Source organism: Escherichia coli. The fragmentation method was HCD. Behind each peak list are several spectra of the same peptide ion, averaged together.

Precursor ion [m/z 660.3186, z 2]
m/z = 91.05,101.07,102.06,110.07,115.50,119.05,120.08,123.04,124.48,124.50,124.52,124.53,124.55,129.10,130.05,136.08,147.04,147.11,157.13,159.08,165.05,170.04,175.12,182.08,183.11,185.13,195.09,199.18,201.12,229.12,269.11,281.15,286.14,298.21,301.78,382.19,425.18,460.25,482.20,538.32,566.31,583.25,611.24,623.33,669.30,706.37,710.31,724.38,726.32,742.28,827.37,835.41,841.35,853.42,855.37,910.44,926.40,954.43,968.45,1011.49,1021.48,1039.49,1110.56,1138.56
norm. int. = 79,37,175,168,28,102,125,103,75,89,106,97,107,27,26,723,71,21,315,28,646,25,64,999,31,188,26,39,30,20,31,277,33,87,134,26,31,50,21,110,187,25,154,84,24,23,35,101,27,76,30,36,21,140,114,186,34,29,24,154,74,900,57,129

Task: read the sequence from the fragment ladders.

A precursor at m/z 660.3186 with charge 2+ means a neutral mass of 1318.623 Da.

b ladder from the N-terminus, baseline proton = 1.007:
b2 185.13: +184.12 = a gap, perhaps A + L/I
b3 298.21: +113.08 = L/I
b5 566.31: +268.10 = a gap, perhaps H + M
b6 623.33: +57.02 = G
b7 724.38: +101.05 = T
b8 853.42: +129.04 = E
b9 910.44: +57.02 = G
b10 1039.49: +129.05 = E
b11 1138.56: +99.07 = V
From the last b ion to the whole peptide (MH+, less water): 163.06 = Y

The steps fix {184.12}L{268.10}GTEGEVY, where a mass stands for residues that they leave open. I and L are not distinguished.

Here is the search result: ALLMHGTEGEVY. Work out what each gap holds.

184.12 Da is AL, whose residues add up to 184.121.
268.10 Da is MH, whose residues add up to 268.099.
Whole peptide: calculated 1318.623 Da, measured 1318.623.

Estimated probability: 0.99
Peak assignments: immonium E 102.06, immonium H 110.07, immonium Y 136.08, a2 157.13, int(GT) 159.08, y1 182.08, b2 185.13, int(HG) 195.09, int(EV-CO) 201.12, int(EV) 229.12, int(MH) 269.11, y2 281.15, int(GEV) 286.14, b3 298.21, int(LMH) 382.19, int(HGTE) 425.18, a5 538.32, b5 566.31, b6 623.33, b7-H2O 706.37, b7 724.38, b8-H2O 835.41, b8 853.42, b9 910.44, a10 1011.49, b10-H2O 1021.48, b10 1039.49, a11 1110.56, b11 1138.56